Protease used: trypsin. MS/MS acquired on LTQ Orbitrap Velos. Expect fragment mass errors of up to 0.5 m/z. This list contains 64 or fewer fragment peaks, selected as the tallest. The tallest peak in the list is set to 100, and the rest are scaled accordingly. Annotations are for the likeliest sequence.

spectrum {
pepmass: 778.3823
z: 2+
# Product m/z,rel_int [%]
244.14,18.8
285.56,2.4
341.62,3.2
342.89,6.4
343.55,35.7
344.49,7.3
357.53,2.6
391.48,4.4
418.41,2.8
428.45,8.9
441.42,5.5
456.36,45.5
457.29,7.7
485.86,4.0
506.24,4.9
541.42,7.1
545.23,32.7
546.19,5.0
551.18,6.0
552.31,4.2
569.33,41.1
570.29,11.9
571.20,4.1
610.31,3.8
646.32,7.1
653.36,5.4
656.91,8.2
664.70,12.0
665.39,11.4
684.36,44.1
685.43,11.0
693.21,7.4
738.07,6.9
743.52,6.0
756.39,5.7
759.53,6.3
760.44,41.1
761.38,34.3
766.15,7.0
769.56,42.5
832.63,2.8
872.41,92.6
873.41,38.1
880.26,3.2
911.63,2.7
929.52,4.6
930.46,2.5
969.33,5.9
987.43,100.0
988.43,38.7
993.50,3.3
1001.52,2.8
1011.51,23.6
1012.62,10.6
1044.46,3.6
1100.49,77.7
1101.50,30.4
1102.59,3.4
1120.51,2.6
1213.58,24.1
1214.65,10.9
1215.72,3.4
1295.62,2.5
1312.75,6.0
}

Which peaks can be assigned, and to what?
- 244.14: b2
- 456.36: b4
- 457.29: b4 M+1
- 541.42: a5
- 545.23: y5
- 546.19: y5 M+1
- 569.33: b5
- 570.29: b5 M+1
- 646.32: y6
- 656.91: y12(2+)
- 684.36: b6
- 685.43: b6 M+1
- 769.56: precursor-18(2+)
- 872.41: y8
- 873.41: y8 M+1
- 969.33: y9-18
- 987.43: y9
- 988.43: y9 M+1
- 993.50: b9-18
- 1011.51: b9
- 1012.62: b9 M+1
- 1100.49: y10
- 1101.50: y10 M+1
- 1213.58: y11
- 1214.65: y11 M+1
- 1295.62: y12-17
- 1312.75: y12

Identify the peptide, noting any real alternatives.
1. DQVIIDPETPADSR, 99%

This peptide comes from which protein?
Sll0325 protein (sll0325, Q55634), residues 438 to 451.

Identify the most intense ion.
m/z 987.43 is assigned as y9, that is, the last 9 residues (DPETPADSR), charge 1+.

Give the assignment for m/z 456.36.
Ion b4 is the peak at m/z 456.36: the first 4 residues (DQVI), charge 1+.

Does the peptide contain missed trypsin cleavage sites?
No site was missed.